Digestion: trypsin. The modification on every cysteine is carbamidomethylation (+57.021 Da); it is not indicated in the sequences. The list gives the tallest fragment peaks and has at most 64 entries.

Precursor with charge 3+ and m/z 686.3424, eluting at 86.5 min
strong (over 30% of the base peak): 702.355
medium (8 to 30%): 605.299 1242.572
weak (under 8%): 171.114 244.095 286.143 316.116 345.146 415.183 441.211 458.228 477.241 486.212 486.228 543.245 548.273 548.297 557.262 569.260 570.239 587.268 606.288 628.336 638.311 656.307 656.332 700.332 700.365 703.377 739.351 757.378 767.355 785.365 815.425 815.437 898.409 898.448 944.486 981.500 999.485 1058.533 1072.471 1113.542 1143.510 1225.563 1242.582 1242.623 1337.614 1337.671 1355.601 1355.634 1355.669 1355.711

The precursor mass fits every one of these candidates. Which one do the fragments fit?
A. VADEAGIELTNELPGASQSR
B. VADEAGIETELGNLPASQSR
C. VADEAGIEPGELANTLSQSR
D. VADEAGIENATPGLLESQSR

VADEAGIELTNELPGASQSR, option A.

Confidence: very high
Assignments: 702.355 y7, 605.299 y6, 1242.582 b12, 656.332 b7, 815.437 y8, 1355.669 b13, 785.365 b8, 898.448 b9, 477.241 y4, 458.228 a5, 244.095 NE internal, 944.486 y9, 486.212 b5, 638.311 b7-H2O, 548.273 y5, 999.485 b10, 1058.533 y10, 316.116 ADE internal, 543.245 b6, 286.143 b3, 981.500 b10-H2O, 415.183 b4, 441.211 PGASQ internal, 1337.671 b13-H2O, 1225.563 b12-NH3, 1113.542 b11, 767.355 b8-H2O, 171.114 b2